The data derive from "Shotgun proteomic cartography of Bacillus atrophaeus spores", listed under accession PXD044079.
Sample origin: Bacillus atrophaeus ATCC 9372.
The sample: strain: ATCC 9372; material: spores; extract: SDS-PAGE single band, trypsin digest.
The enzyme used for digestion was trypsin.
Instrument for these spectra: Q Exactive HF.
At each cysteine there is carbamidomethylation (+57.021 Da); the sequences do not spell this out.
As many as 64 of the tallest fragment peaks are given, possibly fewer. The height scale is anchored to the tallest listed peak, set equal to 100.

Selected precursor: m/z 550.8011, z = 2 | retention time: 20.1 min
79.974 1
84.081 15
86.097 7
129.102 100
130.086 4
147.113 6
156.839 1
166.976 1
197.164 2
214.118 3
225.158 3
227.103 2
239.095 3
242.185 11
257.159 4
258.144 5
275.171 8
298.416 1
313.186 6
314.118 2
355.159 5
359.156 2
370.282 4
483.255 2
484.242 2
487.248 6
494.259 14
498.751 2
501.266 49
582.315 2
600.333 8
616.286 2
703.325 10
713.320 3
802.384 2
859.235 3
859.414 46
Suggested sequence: LKGVSDPEQK
Probability: 99%
PTMs: none
Molecular formula: C47H81N13O17
Calculated mass: 1099.5873 Da
Cleavages seen: 8 of 9
Source protein: GMP synthase [glutamine-hydrolyzing] (guaA, A0ABN3Z535)
Position in protein: 289-298
Species: Bacillus atrophaeus
Precursor neutral mass: 1099.588 Da
Order not shown by the fragments: P7-E8
Peak labels:
147.11	y1
275.17	y2
501.27	y4
616.29	y5
703.33	y6
802.38	y7
859.41	y8
494.26	y9++
242.19	b2
600.33	b6
129.10	y1-H2O
130.09	y1-NH3
257.16	y2-H2O
258.14	y2-NH3
483.26	y4-H2O
484.24	y4-NH3
225.16	b2-NH3
227.10	internal PE
355.16	internal PEQ
359.16	internal GVSD
84.08	imm(K-NH3)
86.10	imm(L/I)